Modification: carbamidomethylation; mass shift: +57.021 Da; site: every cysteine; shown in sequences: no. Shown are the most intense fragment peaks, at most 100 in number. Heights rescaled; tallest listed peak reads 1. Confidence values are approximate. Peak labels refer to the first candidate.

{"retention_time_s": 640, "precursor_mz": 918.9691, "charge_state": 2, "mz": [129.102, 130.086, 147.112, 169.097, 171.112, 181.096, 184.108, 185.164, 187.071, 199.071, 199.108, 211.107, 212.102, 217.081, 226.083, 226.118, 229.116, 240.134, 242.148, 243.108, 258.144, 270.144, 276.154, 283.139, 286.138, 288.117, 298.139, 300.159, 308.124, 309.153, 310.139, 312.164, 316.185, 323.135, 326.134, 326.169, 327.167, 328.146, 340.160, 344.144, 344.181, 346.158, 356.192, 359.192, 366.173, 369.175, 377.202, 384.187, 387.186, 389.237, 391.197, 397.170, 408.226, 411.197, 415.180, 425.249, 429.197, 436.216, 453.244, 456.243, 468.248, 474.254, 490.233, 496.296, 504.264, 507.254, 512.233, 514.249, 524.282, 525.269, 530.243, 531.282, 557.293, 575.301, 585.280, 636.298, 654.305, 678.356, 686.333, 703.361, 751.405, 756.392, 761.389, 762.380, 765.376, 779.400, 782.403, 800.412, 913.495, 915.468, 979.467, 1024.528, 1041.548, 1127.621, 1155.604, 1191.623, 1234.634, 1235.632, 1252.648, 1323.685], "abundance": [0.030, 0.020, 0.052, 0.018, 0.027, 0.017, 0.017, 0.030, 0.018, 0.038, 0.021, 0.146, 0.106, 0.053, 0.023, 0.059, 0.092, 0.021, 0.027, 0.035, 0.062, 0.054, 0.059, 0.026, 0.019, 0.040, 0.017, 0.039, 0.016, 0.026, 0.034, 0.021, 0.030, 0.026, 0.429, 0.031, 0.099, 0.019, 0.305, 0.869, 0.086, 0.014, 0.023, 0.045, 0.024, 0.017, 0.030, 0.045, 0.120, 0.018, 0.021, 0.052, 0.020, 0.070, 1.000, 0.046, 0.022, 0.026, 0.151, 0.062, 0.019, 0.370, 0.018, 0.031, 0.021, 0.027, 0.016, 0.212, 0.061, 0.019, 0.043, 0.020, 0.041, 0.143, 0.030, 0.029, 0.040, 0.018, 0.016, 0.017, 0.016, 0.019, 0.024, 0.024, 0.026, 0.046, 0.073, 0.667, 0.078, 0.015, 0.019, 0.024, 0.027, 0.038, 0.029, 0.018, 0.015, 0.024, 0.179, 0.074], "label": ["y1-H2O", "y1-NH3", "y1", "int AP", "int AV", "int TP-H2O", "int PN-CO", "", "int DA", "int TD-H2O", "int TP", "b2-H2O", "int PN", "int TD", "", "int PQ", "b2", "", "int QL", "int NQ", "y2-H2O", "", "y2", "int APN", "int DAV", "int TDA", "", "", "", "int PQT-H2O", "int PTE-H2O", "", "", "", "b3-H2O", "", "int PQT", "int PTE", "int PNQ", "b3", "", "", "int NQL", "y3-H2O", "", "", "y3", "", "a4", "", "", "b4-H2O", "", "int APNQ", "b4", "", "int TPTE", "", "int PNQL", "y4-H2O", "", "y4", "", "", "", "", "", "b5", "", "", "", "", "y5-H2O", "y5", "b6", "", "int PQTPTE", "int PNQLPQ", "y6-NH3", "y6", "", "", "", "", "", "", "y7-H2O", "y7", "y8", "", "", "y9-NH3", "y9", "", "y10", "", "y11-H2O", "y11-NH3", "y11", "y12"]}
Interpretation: (fo)-VTDAVAPNQLPQTPTEK
Confidence: 0.90
Modified residues: formylation on the N-terminus | Formula: C79H129N21O29 | Calculated monoisotopic mass: 1835.9265 Da | Mass error: -1.6 ppm | Cleavages seen: 15 of 16 | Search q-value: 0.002 | Observed mass: 1835.924 Da

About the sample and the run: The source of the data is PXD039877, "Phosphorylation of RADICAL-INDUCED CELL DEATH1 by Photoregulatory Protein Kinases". Taxonomy: Arabidopsis thaliana. The sample: material: recombinant GST-RCD1 protein; treatment: in vitro kinase assay with GST-PPK1; extract: TiO2 phosphopeptide enrichment. Proteolytic enzyme: trypsin. The mass spectrometer used was Q Exactive HF, with HCD as the fragmentation method.